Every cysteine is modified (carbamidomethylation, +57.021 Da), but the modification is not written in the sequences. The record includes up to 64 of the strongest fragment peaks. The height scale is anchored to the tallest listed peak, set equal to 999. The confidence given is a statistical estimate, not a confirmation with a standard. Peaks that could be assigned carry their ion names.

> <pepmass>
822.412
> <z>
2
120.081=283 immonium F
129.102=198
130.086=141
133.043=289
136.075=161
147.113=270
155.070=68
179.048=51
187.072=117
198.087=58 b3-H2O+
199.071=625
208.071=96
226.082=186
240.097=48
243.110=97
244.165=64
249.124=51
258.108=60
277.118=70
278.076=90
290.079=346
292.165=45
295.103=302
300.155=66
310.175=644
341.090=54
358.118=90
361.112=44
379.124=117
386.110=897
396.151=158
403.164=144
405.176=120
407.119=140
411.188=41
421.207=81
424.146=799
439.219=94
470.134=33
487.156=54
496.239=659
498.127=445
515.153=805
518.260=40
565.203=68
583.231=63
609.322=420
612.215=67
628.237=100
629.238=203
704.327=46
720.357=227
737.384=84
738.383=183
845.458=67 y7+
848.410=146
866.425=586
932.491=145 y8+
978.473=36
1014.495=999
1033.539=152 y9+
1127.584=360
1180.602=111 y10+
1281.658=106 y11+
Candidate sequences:
1. ASGFTFTSSAVQWVR: 0.90
Calculated mass: 1642.8104 Da | Intensity explained: 7% | From protein: Immunoglobulin heavy variable 1-58 (IGHV1-58, A0A0C4DH39) | Residues: 43-57 | Protein's organism: Homo sapiens | Order not shown by the fragments: A1-F4, S9-R15

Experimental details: Taxon: Homo sapiens. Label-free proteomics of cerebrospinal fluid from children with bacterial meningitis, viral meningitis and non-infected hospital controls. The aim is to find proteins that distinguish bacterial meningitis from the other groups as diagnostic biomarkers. Protein digestion was performed with trypsin. What were the spectra measured on? Q Exactive. These are deconvoluted peaks, so an ion of higher charge, the precursor included, can appear at its 1+ m/z.